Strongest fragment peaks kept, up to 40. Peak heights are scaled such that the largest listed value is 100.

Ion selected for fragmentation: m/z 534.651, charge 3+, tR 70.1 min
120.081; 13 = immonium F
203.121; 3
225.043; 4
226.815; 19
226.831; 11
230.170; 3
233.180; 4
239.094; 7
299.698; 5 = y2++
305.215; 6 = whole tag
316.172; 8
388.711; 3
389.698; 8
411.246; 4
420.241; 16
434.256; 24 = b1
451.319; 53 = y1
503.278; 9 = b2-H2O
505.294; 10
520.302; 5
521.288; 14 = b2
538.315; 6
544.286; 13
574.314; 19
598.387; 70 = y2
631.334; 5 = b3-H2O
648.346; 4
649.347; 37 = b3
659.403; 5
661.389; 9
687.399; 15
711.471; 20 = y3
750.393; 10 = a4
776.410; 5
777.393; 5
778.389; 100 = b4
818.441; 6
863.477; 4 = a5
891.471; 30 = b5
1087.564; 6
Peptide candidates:
1. [+304.2071]-ESQELLFK[+304.2071]: near certain, 99%
Mods: a TMTpro tag on the N-terminus and a TMTpro tag on K8
Calculated monoisotopic mass: 1600.9322 Da
Protein: Phosphoglycerol transferase (Bd1670, Q6MMG1)
Position in protein: 602-609
Organism: Bdellovibrio bacteriovorus
Observed mass: 1600.931 Da
Probable second peptide in the scan: [+304.2071]-DPGLMMVPVDDHLVHR, 4+, precursor 534.53. Ions: y3 at 411.25, b3 at 574.31, y5 at 661.39, b4 at 687.40, y6 at 776.41, b5 at 818.44, y9 at 1087.56

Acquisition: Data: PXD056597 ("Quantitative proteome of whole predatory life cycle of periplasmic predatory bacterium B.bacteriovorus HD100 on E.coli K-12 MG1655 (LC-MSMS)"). organism=Bdellovibrio bacteriovorus HD100. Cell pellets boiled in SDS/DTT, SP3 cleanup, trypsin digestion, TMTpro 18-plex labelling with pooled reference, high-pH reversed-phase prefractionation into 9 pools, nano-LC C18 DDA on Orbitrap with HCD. Recorded for this sample: strain: HD100 and K-12 MG1655; material: cell pellet; genotype: wild type; medium: Ca/HEPES buffer. Digestion of the proteins employed trypsin. These spectra were measured on Orbitrap Fusion Lumos.